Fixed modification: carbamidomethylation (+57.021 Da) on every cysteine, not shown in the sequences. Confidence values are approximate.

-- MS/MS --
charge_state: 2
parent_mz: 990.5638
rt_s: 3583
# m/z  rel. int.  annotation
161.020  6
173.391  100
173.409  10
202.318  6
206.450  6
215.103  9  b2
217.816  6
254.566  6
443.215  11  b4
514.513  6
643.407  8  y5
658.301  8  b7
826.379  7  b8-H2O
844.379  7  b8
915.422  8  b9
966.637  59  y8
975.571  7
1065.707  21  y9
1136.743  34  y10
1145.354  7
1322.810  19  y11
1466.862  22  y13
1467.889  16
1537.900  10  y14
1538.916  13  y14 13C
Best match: DVVEAGSWAVPIILELIR, 90%
PTMs: none
Elemental formula: C92H150N22O26
Calculated monoisotopic mass: 1979.1092 Da
Mass error: +2.0 ppm
Intensity explained: 57%
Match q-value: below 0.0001
Protein: Arginine--tRNA ligase (argS, A0A0D8FYN6)
Location: 212-229
Residues whose order the peaks leave open: D1-V2, V3-E4, G6-S7, P11-I13, L14-R18

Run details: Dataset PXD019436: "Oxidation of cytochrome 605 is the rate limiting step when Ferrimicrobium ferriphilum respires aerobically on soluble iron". The sample under study is from Ferrimicrobium acidiphilum DSM 19497. Experimental condition: run type: fraction series; strain: DSM 19497; material: cells; fraction: basic reverse phase fraction 05. The protease here was trypsin. Instrument used: Orbitrap Fusion. Fragmentation used: HCD.